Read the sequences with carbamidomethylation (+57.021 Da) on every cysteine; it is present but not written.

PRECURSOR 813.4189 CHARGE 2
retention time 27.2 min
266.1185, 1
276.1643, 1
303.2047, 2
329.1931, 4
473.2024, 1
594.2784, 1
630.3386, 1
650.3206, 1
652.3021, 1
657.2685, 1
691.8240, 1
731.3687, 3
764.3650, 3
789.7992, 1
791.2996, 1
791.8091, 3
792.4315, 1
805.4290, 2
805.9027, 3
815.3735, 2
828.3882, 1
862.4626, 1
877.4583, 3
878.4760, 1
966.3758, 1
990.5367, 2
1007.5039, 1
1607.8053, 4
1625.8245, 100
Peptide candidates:
#1 KDYQTILNYGTPGR | 90%
Molecular formula: C72H112N20O23; Precursor error: +1.4 ppm; Share of listed intensity explained: 78%; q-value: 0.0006; From protein: Vitamin B12 receptor (CCNA_01826, A0A0H3C7I0); Precursor neutral mass: 1624.823 Da; Residues whose order the peaks leave open: K1-T5, Y9-T11, P12-R14
Annotation:
266.1185, 1 (none)
276.1643, 1 (none)
303.2047, 2 (none)
329.1931, 4 (y3)
473.2024, 1 (none)
594.2784, 1 (none)
630.3386, 1 (none)
650.3206, 1 (y6)
652.3021, 1 (none)
657.2685, 1 (none)
691.8240, 1 (none)
731.3687, 3 (b6-H2O)
764.3650, 3 (y7)
789.7992, 1 (none)
791.2996, 1 (none)
791.8091, 3 (none)
792.4315, 1 (none)
805.4290, 2 (none)
805.9027, 3 (none)
815.3735, 2 (none)
828.3882, 1 (none)
862.4626, 1 (b7)
877.4583, 3 (y8)
878.4760, 1 (none)
966.3758, 1 (none)
990.5367, 2 (y9)
1007.5039, 1 (none)
1607.8053, 4 (none)
1625.8245, 100 (p)

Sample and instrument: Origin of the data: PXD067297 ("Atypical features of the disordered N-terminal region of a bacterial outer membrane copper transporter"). Sample origin: Caulobacter vibrioides NA1000. Caulobacter vibrioides strains with mutated or truncated PcoB (outer membrane copper transporter) and PcoA were compared by proteomics of periplasmic/outer membrane fractions. The study asks how the PcoB N-terminal domain affects PcoA and PcoB abundance and stability. Sample details: strain: NA1000; medium: PYE. The proteins had been digested by trypsin. MS instrument: timsTOF Pro.